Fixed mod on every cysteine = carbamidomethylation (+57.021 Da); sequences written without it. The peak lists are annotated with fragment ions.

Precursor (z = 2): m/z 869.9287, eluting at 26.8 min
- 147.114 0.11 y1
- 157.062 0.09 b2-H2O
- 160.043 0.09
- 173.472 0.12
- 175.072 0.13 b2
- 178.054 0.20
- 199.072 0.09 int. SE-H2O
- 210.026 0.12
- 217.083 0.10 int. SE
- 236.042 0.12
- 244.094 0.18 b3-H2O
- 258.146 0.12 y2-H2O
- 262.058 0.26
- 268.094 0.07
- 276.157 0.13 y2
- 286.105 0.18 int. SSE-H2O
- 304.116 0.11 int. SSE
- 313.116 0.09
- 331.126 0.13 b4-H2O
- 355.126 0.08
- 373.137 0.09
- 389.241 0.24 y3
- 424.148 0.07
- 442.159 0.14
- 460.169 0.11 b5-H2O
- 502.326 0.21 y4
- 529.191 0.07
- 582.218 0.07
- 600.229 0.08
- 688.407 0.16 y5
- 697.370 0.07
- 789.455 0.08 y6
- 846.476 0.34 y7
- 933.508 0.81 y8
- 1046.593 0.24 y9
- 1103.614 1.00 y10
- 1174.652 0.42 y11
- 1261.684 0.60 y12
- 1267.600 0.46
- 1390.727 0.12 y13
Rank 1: SSSSESAGLSGTWLLEK, very strong
PTMs: none
Elemental formula: C74H119N19O29
Monoisotopic mass: 1737.8421 Da
Mass error: +0.4 ppm
Share of listed intensity explained: 72%
Bonds covered: 14 of 16
Protein: Lipocalin-like domain-containing protein (KsCSTR_01900, Q1PUW4)
Residues: 43-59
Protein's organism: Kuenenia stuttgartiensis
Observed mass: 1737.843 Da
Residues whose order the peaks leave open: none

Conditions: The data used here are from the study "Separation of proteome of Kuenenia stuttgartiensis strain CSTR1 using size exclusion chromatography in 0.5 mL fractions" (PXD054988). Species: Candidatus Kuenenia stuttgartensis. The proteins were cleaved with trypsin. For these measurements the instrument was Orbitrap Fusion and fragmentation was done by HCD.